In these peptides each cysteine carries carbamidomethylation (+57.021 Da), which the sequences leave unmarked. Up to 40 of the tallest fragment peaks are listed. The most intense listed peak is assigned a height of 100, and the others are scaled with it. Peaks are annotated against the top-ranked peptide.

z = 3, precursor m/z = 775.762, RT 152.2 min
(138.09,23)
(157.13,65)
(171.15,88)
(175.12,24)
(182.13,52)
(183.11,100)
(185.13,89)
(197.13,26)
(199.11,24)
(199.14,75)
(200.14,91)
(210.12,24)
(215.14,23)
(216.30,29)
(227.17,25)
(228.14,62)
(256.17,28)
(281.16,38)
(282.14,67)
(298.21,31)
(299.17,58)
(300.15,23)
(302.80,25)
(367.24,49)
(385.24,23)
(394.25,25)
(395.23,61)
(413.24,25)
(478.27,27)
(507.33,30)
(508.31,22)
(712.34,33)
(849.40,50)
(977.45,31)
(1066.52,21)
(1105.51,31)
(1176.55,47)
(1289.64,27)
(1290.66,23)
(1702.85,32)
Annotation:
157.13 internal AI-CO
175.12 y1
185.13 internal AI
197.13 internal VP
199.11 internal PT
200.14 a2
210.12 b2-H2O
215.14 internal TL
227.17 internal IL
228.14 b2
281.16 b3-H2O
282.14 b3-NH3
298.21 internal AIL
299.17 b3
300.15 internal PTT
394.25 b4-H2O
395.23 b4-NH3
413.24 internal PTTL
507.33 b5-H2O
508.31 b5-NH3
712.34 y5
849.40 y6
977.45 y7
1105.51 y8
1176.55 y9
1289.64 y10
Top candidate: QVAILVPTTLLAQQHFENFR
P(correct): 90%
Modified residues: none
Formula: C107H169N29O29
Monoisotopic mass: 2324.2641 Da
Intensity explained: 64%
Cleavages seen: 9 of 19
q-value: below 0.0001
Order not fixed by the main ion series: Q1-V2, I4-L10, F16-F19

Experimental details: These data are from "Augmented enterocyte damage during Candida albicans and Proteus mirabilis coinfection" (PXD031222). Species listed for the study: Candida albicans and Proteus mirabilis HI4320. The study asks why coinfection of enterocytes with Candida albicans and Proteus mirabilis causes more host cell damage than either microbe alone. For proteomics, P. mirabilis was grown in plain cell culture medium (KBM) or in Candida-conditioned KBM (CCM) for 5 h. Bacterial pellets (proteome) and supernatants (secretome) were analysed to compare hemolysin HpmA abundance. Conditions of this sample: strain: HI4320; medium: KBM cell culture medium; treatment: none (unconditioned medium); time: 5 h. Digestion was done with trypsin. Which instrument? Q Exactive HF.